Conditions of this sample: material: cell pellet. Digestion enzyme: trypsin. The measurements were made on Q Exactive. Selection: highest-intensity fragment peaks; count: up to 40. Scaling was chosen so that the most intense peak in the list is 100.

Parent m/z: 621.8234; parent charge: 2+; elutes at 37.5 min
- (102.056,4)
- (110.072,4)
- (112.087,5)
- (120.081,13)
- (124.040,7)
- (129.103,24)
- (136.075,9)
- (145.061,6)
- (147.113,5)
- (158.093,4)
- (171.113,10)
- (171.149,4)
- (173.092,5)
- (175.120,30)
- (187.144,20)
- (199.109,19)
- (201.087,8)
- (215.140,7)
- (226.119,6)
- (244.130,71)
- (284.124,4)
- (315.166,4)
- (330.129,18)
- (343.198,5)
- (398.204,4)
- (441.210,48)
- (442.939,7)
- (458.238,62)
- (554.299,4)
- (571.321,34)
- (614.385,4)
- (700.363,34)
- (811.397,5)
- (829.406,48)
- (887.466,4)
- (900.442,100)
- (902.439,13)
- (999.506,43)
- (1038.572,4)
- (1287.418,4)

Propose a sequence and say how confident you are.
#1 SGVVAEEIPGER, almost certain, 99%

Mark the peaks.
y1 175.120
y4 458.238
y5 571.321
y6 700.363
y7 829.406
y8 900.442
y9 999.506
b2 145.061
b3 244.130
b4 343.198
y1-NH3 158.093
y4-NH3 441.210
y5-NH3 554.299
y7-H2O 811.397
b3-H2O 226.119
internal VA 171.113
internal AE-CO 173.092
internal AE 201.087
internal PGE 284.124
internal AEE 330.129
imm E 102.056
imm R-NH3 112.087

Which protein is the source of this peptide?
Flagellar biosynthesis protein FlhA (flhA, A0A0B7H2X5, Treponema phagedenis), residues 439 to 450.

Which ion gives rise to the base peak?
m/z 900.442 is due to y8, that is, the last 8 residues (AEEIPGER), charge 1+.